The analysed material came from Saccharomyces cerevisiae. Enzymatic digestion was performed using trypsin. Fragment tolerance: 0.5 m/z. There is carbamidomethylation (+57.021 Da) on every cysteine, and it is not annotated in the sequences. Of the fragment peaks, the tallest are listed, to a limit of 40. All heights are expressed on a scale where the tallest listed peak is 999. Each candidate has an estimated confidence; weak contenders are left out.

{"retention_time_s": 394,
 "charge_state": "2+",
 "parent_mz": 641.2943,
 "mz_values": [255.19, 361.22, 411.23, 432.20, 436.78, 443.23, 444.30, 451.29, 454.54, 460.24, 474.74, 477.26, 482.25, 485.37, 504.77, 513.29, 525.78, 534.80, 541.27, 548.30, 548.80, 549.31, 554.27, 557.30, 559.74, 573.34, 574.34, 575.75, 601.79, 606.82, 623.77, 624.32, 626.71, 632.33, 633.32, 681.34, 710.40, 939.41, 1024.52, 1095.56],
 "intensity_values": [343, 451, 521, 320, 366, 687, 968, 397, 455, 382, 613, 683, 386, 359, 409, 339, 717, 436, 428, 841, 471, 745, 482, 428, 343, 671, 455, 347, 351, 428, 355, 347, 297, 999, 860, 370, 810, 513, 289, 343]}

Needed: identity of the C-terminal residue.
Arginine (R).

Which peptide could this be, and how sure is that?
GEAANEHETAPR
Est. probability: 0.99

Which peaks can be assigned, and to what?
  443.23 b5
  444.30 y4
  477.26 y8++
  548.30 y10++
  554.27 b6-H2O or b11++
  573.34 y5
  632.33 parent-H2O++
  710.40 y6
  939.41 b9
  1024.52 y9
  1095.56 y10

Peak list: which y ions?
y4, y5, y6, y8, y9 and y10.

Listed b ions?
b5 and b9.

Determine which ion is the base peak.
The identity of the m/z 632.33 peak is parent-H2O++: the whole peptide after loss of water.

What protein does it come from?
Long-chain-fatty-acid--CoA ligase 4 (FAA4, P47912), residues 10 to 21.